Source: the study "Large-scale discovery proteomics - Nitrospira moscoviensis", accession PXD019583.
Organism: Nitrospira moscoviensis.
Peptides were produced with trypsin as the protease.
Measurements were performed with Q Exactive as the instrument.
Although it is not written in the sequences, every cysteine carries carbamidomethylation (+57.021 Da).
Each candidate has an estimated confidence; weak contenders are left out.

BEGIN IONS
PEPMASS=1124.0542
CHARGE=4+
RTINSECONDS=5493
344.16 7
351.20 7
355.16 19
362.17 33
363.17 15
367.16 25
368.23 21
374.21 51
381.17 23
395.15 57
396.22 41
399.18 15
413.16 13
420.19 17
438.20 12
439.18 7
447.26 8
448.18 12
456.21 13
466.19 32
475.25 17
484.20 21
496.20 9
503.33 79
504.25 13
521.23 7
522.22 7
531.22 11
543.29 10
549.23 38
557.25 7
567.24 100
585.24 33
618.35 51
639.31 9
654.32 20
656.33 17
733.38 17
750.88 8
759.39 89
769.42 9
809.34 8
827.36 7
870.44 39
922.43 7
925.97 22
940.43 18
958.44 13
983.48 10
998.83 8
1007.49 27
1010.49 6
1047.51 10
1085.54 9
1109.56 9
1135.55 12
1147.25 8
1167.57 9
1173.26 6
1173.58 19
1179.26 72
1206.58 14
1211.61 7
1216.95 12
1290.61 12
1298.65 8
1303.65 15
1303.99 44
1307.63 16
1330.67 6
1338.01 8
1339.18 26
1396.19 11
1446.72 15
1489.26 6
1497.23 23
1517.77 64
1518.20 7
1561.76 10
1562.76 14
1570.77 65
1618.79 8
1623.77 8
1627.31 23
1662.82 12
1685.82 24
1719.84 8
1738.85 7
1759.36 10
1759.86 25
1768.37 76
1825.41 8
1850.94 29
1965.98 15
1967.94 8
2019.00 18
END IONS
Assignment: EGPEATPYLPNAIFTTNPFVRPDDYGIPITAQHHDDKTVR
Match probability: 0.99
Not ruled out: nothing close
Modified residues: none
Formula: C202H302N54O63
Monoisotopic mass: 4492.2088 Da
Precursor error: -4.7 ppm
Intensity explained: 76%
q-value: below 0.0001
Protein match: Putative Nitrite oxidoreductase, alpha subunit (NITMOv2_4538, A0A0K2GJY5)
Position in protein: 845-884
Taxon: Nitrospira moscoviensis
Measured neutral mass: 4492.188 Da
Order not fixed by the main ion series: E1-E4, P7-Y8, N17-V20, R21-D23, Y25-I27, P28-I29, K37-R40
Interpreted peaks:
TPY-H2O internal 344.16
GPEA internal 355.16
TPY internal 362.17
PYL internal 374.21
b4-H2O 395.15
LPNA internal 396.22
PEAT internal 399.18
b4 413.16
a5 456.21
b5-H2O 466.19
TPYL internal 475.25
b5 484.20
y4 503.33
y8 2+ 504.25
PNAIF internal 543.29
a6 557.25
b6-H2O 567.24
b6 585.24
y5 618.35
y11 2+ 654.32
PYLPNA internal 656.33
y6 733.38
y13-NH3 2+ 750.88
y13 2+ 759.39
y7 870.44
y16 2+ 925.97
b9-H2O 940.43
b9 958.44
y17 2+ 983.48
y8 1007.49
y27 3+ 1047.51
y9 1135.55
y20 2+ 1167.57
y31 3+ 1179.26
y10 1206.58
y32 3+ 1216.95
y11-NH3 1290.61
y34 3+ 1303.65
y34 3+ isotope 1303.99
y11 1307.63
y24 2+ 1396.19
y25 2+ 1446.72
y26 2+ 1497.23
y13 1517.77
y27-H2O 2+ 1561.76
y27 2+ 1570.77
y28-NH3 2+ 1618.79
y28 2+ 1627.31
y29 2+ 1662.82
y30 2+ 1719.84
y31-H2O 2+ 1759.36
y31-NH3 2+ 1759.86
y31 2+ 1768.37
y16 1850.94
y17 1965.98